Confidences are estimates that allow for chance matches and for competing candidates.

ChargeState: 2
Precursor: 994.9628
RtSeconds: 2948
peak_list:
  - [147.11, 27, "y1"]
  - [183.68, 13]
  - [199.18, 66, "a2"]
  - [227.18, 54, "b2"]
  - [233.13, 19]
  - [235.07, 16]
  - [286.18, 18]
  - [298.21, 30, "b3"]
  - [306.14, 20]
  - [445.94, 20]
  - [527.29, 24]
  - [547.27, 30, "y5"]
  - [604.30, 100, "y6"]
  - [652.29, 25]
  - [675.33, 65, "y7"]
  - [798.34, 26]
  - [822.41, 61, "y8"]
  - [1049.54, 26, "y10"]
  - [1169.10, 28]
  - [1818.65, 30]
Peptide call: LLAYDGC(cam)M(ox)NLFAGPTDSK
Assignment confidence: high, 90%
Precursor mass error: +4.6 ppm
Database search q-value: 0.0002
Protein's organism: Anaerostipes caccae
Precursor neutral mass: 1987.911 Da

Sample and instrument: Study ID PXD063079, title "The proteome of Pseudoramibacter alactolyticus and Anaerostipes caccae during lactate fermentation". Organisms in this study: Anaerostipes caccae and Pseudoramibacter alactolyticus. The sample: material: cells; time: mid-exponential phase. Digest: trypsin. These are HCD spectra acquired on Q Exactive.